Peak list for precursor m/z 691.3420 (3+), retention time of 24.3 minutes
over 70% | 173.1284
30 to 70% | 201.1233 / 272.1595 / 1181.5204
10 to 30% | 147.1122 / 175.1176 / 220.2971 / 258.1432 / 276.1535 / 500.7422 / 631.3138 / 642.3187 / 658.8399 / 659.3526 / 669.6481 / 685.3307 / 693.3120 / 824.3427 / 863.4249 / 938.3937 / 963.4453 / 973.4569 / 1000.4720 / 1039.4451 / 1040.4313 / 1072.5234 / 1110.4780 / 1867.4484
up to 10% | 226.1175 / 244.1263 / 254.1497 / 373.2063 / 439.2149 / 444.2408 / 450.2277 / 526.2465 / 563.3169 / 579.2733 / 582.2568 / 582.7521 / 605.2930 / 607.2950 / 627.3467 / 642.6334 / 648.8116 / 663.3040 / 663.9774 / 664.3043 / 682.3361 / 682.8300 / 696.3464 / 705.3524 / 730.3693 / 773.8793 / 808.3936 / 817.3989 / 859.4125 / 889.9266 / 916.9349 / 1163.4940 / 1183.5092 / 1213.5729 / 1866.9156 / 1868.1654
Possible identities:
#1 RTSSAQVEGGVHSLHSYEK - 99%
Mods: none
Explained intensity: 31%
Bonds covered: 12 of 18
Protein: Inosine-5'-monophosphate dehydrogenase 2 (IMPDH2, P12268)
Neutral mass: 2071.004 Da
Order not shown by the fragments: R1-Q6
Interpreted peaks:
mz,ion
147.1122,y1
258.1432,y2-H2O
276.1535,y2
439.2149,y3
500.7422,y8++
526.2465,y4
605.2930,b12++
607.2950,y11++
631.3138,b6
648.8116,b13++
663.3040,y5
685.3307,prec-H2O+++
696.3464,b14-H2O++
705.3524,b14++
730.3693,b7
773.8793,b15++
808.3936,b16-H2O++
817.3989,b16++
859.4125,b8
863.4249,y7
889.9266,b17-H2O++
963.4453,b18++
973.4569,b10
1000.4720,y8
1072.5234,b11
1213.5729,y11
Likely also present: TVAATNMNETSSR (2+, m/z 691.32): y1 175.1176, b2 201.1233, b3 272.1595, b5 444.2408, y4 450.2277, y6 693.3120, y7 824.3427, y8 938.3937, y10 1110.4780

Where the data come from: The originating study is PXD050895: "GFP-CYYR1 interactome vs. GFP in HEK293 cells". The origin of the sample is Homo sapiens. Recorded for this sample: strain: HEK293; material: cell lysate; extract: GFP-Trap affinity pull-down. Proteolysis: trypsin. Fragmentation by HCD; spectra measured on Q Exactive HF-X.